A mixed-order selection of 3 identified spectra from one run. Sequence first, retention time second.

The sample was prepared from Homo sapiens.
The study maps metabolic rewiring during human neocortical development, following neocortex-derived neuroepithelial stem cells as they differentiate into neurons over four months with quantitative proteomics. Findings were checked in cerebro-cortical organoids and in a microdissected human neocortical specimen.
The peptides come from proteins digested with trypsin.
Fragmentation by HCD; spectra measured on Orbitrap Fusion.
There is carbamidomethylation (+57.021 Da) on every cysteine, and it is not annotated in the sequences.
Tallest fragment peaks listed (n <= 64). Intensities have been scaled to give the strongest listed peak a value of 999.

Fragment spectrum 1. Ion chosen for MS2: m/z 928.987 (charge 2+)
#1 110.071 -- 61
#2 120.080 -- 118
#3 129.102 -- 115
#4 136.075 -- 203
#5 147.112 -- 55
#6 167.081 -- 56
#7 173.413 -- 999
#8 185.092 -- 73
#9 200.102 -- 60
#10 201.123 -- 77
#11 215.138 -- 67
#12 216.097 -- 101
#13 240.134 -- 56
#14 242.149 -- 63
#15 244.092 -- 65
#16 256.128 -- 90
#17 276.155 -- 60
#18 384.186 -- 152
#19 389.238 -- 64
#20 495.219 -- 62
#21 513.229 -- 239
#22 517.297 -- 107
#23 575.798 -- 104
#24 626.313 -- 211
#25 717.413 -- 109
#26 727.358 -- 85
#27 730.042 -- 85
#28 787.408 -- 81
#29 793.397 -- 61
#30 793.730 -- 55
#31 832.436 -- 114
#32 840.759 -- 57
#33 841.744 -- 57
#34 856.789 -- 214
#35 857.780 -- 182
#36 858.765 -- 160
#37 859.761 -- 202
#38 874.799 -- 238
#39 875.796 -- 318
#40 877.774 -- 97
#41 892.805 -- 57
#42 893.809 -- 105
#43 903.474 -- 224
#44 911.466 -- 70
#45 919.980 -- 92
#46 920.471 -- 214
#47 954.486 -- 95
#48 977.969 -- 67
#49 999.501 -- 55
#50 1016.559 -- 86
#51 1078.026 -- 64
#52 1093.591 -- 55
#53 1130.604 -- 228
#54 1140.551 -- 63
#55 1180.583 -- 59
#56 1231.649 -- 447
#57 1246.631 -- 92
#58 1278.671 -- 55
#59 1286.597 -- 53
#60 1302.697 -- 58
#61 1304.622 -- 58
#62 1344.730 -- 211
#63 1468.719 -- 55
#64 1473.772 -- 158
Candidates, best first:
1. PSAQEITNLADSLQLEK, probability 99%
Fragment ions: [(147.11, "y1"), (276.16, "y2"), (389.24, "y3"), (517.30, "y4"), (717.41, "y6"), (832.44, "y7"), (903.47, "y8"), (1016.56, "y9"), (1130.60, "y10"), (1231.65, "y11"), (1344.73, "y12"), (1473.77, "y13"), (185.09, "b2"), (256.13, "b3"), (384.19, "b4"), (513.23, "b5"), (626.31, "b6"), (727.36, "b7"), (954.49, "b9"), (1140.55, "b11"), (1468.72, "b14"), (129.10, "y1-H2O"), (167.08, "b2-H2O"), (495.22, "b5-H2O"), (919.98, "precursor-H2O^2"), (920.47, "precursor-NH3^2"), (200.10, "internal AQ"), (201.12, "internal SL"), (215.14, "internal IT"), (216.10, "internal TN"), (242.15, "internal LQ")]
RT: 117.2 min

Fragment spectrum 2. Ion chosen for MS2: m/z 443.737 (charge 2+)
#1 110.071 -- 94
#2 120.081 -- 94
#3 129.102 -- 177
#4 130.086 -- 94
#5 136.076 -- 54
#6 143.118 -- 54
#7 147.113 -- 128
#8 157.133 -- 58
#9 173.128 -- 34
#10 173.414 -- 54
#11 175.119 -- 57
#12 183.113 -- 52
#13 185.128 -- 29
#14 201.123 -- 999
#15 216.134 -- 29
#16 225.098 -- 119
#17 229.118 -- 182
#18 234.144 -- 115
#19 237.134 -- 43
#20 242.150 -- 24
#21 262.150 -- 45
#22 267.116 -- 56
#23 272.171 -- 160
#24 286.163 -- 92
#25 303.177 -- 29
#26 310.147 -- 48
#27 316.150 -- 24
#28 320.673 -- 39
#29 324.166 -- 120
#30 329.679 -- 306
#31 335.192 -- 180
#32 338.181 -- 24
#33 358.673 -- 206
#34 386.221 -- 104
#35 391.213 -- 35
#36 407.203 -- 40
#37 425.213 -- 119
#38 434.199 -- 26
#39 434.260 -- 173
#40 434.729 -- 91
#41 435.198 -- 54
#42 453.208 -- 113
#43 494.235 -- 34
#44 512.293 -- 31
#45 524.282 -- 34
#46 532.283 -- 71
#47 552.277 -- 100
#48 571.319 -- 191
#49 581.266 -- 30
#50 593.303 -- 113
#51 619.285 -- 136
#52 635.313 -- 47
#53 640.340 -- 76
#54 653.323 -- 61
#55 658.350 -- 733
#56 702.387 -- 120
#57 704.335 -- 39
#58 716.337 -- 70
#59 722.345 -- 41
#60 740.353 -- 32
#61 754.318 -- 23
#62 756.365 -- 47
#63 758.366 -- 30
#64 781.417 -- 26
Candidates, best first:
1. DLSHVTSK, probability 99%
Fragment ions: [(147.11, "y1"), (234.14, "y2"), (335.19, "y3"), (434.26, "y4"), (571.32, "y5"), (286.16, "y5^2"), (658.35, "y6"), (329.68, "y6^2"), (386.22, "y7^2"), (229.12, "b2"), (316.15, "b3"), (453.21, "b4"), (552.28, "b5"), (653.32, "b6"), (740.35, "b7"), (129.10, "y1-H2O"), (130.09, "y1-NH3"), (216.13, "y2-H2O"), (640.34, "y6-H2O"), (320.67, "y6-H2O^2"), (435.20, "b4-H2O"), (635.31, "b6-H2O"), (722.35, "b7-H2O"), (201.12, "a2"), (425.21, "a4"), (524.28, "a5"), (434.73, "precursor-H2O^2"), (225.10, "internal SH"), (237.13, "internal HV"), (324.17, "internal SHV"), (338.18, "internal LSH"), (110.07, "immonium H")]
RT: 45.0 min

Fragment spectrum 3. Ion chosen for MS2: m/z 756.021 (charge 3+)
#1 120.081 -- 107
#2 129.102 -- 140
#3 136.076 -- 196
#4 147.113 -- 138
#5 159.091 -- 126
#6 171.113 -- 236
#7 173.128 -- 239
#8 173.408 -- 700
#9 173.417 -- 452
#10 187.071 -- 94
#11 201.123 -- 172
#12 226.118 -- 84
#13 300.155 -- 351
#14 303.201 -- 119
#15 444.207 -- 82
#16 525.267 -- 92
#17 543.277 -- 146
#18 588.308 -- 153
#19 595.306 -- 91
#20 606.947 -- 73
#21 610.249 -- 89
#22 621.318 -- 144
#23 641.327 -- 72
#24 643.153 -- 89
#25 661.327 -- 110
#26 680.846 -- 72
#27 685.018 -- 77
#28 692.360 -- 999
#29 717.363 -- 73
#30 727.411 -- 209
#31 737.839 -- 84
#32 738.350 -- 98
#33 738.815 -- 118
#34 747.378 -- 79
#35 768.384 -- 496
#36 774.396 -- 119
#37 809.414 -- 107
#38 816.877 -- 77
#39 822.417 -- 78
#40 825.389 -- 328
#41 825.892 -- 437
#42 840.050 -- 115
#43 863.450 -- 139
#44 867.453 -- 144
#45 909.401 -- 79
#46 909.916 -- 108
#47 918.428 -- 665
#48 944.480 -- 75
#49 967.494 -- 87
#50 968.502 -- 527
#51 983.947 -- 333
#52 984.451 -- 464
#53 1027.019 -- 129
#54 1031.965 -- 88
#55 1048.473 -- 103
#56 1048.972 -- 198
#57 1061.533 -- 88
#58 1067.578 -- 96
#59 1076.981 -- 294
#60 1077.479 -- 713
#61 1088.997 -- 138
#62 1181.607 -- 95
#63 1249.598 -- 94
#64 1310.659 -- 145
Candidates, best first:
1. LGEMWNNTAADDKQPYEK[+27.9949]K, probability 90%
Fragment ions: [(147.11, "y1"), (303.20, "y2"), (595.31, "y4"), (692.36, "y5"), (1249.60, "y10"), (825.39, "y14^2"), (918.43, "y15^2"), (983.95, "y16^2"), (1048.47, "y17^2"), (1076.98, "y18^2"), (171.11, "b2"), (300.16, "b3"), (129.10, "y1-H2O"), (816.88, "y14-NH3^2"), (909.92, "y15-NH3^2"), (909.40, "b16-NH3^2"), (136.08, "immonium Y"), (159.09, "immonium W"), (825.89, "y14^2 iso1"), (984.45, "y16^2 iso1"), (1048.97, "y17^2 iso1"), (1077.48, "y18^2 iso1")]
RT: 73.9 min